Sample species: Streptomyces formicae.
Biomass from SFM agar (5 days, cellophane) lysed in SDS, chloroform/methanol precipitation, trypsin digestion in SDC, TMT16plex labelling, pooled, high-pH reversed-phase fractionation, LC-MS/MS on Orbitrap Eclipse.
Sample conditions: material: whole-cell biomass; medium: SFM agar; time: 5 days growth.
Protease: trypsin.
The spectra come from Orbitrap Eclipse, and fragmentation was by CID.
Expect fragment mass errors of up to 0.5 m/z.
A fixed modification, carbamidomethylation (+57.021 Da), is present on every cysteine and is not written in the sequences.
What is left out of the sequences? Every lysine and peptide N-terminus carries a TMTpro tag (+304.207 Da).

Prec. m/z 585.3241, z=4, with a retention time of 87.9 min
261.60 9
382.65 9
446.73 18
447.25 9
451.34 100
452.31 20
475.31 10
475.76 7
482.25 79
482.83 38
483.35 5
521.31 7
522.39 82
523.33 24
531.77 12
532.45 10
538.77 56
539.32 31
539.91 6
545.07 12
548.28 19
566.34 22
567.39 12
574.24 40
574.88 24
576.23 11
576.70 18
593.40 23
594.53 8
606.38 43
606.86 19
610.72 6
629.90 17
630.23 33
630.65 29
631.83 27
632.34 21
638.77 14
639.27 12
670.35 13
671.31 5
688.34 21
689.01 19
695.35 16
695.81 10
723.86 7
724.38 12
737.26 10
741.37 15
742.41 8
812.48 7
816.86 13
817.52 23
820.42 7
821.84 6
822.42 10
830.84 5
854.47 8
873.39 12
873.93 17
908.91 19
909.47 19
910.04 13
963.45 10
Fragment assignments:
m/z 451.34: y_1 +K
m/z 522.39: y_2 +A
m/z 593.40: y_3 +A
m/z 475.31: y_6(2+) +QDL
m/z 632.34: y_9(2+) +AEL
m/z 724.38: y_11(2+) +AL
m/z 963.45: b_6
m/z 482.25: b_6(2+)
m/z 538.77: b_7(2+) +L
m/z 574.24: b_8(2+) +A
m/z 638.77: b_9(2+) +E
m/z 695.35: b_10(2+) +L
m/z 816.86: b_12(2+) +QD
m/z 873.39: b_13(2+) +L
m/z 908.91: b_14(2+) +A
m/z 688.34: y_10(2+) or y_4-18
m/z 452.31: y_1 iso1
m/z 523.33: y_2 iso1
m/z 594.53: y_3 iso1
What it could be:
1. QSDEQALAELQDLAAK (99%)
Chemical formula: C88[13C]14H170N22[15N]4O35
Theoretical neutral mass: 2337.2673 Da
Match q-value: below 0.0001
From protein: Uncharacterized protein (KY5_6405c, A0A291QIZ3)
Precursor neutral mass: 2337.267 Da
Order taken from the database: Q1-Q5, Q11-D12